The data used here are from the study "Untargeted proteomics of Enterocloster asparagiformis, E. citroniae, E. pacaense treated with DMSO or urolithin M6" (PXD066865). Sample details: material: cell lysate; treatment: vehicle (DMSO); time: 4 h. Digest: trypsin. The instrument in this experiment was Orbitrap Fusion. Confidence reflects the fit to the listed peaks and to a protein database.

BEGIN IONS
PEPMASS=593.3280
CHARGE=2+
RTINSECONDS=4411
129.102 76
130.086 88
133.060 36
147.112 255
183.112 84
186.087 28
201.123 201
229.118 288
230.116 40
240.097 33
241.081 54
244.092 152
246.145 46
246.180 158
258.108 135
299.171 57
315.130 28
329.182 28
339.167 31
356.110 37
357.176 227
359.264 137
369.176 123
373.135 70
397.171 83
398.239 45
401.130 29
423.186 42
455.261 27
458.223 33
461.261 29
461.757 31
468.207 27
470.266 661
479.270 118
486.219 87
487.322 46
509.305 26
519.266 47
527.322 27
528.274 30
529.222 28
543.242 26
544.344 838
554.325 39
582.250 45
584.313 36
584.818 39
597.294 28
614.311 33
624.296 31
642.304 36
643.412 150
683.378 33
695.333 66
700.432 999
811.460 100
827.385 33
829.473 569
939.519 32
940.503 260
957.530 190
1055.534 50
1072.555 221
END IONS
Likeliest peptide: LDQEGVGQLVK (confidence 99%)
Modified residues: none; Molecular formula: C51H88N14O18; Precursor mass error: +1.1 ppm; Backbone bonds with an ion: 10 of 10
Assigned peaks: 147.11 is y1; 246.18 is y2; 359.26 is y3; 487.32 is y4; 544.34 is y5; 643.41 is y6; 700.43 is y7; 829.47 is y8; 957.53 is y9; 479.27 is y9++; 1072.56 is y10; 229.12 is b2; 357.18 is b3; 486.22 is b4; 543.24 is b5; 642.30 is b6; 827.39 is b8; 129.10 is y1-H2O; 130.09 is y1-NH3; 527.32 is y5-NH3; 811.46 is y8-H2O; 939.52 is y9-H2O; 940.50 is y9-NH3; 470.27 is y9-H2O++; 1055.53 is y10-NH3; 528.27 is y10-NH3++; 339.17 is b3-H2O; 468.21 is b4-H2O; 624.30 is b6-H2O; 201.12 is a2; 329.18 is a3; 458.22 is a4; 614.31 is a6; 584.82 is parent-NH3++; 186.09 is GQ internal; 240.10 is QE-H2O internal; 244.09 is DQ internal; 258.11 is QE internal; 299.17 is GQL internal; 315.13 is QEG internal; 373.14 is DQE internal; 398.24 is VGQL internal